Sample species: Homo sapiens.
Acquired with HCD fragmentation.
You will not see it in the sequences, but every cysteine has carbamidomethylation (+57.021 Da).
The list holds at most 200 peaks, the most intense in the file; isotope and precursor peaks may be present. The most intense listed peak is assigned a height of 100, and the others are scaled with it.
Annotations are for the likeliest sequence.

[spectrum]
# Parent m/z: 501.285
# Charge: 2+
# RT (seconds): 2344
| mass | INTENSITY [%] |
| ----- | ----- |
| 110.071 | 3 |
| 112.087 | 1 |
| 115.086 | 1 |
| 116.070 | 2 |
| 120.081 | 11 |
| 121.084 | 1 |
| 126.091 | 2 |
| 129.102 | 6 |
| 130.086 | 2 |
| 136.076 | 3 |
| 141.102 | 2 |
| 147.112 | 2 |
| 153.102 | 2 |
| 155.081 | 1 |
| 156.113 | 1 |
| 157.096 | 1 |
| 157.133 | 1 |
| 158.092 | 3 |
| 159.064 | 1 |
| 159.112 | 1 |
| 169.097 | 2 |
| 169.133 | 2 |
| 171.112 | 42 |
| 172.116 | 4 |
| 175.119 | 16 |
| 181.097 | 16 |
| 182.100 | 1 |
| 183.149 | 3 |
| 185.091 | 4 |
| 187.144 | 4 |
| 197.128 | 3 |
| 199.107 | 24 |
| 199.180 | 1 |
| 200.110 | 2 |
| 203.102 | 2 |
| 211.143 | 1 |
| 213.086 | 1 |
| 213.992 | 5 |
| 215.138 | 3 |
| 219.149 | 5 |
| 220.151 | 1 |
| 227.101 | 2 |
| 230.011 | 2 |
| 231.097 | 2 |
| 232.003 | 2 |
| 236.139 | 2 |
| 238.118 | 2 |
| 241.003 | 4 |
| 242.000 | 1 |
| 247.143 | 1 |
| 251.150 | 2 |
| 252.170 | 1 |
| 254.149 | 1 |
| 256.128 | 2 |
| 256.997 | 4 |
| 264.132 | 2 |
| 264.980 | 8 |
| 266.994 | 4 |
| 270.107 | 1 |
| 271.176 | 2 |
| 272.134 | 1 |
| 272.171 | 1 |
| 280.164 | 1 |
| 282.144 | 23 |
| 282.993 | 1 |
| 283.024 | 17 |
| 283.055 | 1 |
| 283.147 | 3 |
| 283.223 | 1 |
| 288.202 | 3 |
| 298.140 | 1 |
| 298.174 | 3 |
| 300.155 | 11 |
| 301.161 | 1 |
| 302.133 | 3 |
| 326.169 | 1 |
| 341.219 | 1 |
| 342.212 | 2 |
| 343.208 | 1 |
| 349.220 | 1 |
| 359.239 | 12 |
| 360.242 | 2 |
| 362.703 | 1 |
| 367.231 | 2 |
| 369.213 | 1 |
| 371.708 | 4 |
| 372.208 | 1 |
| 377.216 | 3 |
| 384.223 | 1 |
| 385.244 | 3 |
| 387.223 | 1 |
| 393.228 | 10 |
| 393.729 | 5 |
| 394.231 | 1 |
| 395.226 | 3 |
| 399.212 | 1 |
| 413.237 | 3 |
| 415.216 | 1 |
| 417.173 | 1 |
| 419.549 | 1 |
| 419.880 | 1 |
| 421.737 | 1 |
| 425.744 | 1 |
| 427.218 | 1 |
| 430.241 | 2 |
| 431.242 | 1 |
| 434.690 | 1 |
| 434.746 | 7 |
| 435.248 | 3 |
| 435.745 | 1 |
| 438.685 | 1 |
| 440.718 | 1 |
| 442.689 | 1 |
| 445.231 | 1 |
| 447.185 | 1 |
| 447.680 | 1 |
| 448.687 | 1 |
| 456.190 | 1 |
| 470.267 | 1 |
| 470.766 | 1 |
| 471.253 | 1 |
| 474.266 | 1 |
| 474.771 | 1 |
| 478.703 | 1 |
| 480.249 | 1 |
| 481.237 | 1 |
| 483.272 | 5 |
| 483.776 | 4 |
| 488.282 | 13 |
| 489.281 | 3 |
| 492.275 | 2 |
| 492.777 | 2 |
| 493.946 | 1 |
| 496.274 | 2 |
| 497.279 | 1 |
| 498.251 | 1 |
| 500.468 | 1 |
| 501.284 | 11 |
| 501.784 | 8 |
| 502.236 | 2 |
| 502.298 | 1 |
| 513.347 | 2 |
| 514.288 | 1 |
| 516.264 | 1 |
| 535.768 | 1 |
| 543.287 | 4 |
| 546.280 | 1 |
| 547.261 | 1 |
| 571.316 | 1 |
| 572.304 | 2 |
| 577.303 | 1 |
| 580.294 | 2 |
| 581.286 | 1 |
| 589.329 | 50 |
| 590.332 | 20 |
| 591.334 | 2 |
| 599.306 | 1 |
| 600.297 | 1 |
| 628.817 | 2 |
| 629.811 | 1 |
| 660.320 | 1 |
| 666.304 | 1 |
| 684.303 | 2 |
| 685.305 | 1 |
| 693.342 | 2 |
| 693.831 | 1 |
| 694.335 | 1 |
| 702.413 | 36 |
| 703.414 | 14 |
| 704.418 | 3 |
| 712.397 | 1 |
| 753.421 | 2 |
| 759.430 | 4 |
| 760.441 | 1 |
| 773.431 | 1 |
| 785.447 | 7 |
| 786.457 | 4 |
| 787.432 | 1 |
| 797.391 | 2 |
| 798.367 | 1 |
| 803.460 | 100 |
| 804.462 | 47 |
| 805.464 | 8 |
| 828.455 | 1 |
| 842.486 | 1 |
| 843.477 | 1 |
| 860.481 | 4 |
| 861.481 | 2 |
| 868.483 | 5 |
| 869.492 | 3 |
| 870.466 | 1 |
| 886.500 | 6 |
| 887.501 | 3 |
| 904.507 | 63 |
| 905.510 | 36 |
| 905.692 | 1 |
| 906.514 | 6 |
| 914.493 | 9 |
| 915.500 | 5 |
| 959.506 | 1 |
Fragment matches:
y1	175.119
y2	288.202
y3	359.239
y4	488.282
y5	589.329
y6	702.413
y7	803.460
y8	904.507
b2	199.107
b3	300.155
b4	413.237
b5	514.288
y1-NH3	158.092
y2-NH3	271.176
y3-NH3	342.212
y4-H2O	470.267
y4-NH3	471.253
y5-H2O	571.316
y5-NH3	572.304
y7-H2O	785.447
y7-H2O++	393.228
y8-H2O	886.500
b2-H2O	181.097
b3-H2O	282.144
b4-H2O	395.226
b5-H2O	496.274
a2	171.112
a4	385.244
precursor-H2O++	492.275
precursor++	501.284
TT-H2O internal	185.091
TL-CO internal	187.144
TL-H2O internal	197.128
TT internal	203.102
TE-H2O internal	213.086
TL internal	215.138
TE internal	231.097
TEA internal	302.133
LTEA internal	415.216
TLTE internal	445.231
immonium R-NH3	112.087
a2 13C	172.116
b2-H2O 13C	182.100
b2 13C	200.110
b3 13C	301.161
y3 13C	360.242
y7-H2O++ 13C	393.729
y7-H2O++ 13C2	394.231
y4 13C	489.281
precursor-H2O++ 13C	492.777
b5-H2O 13C	497.279
precursor++ 13C	501.784
y5 13C	590.332
y5 13C2	591.334
y6 13C	703.414
y6 13C2	704.418
y7-H2O 13C	786.457
y7 13C	804.462
y7 13C2	805.464
y8-H2O 13C	887.501
y8 13C	905.510
y8 13C2	906.514
Best match: PTTLTEALR
Est. probability: 99%
Not ruled out: none close
Modifications: none; Monoisotopic mass: 1000.5553 Da; Intensity explained: 73%; From protein: Ephexin-1 (NGEF, Q8N5V2); Residues: 150-158; Species: Homo sapiens; Observed mass: 1000.555 Da; Residues the ladder does not order: none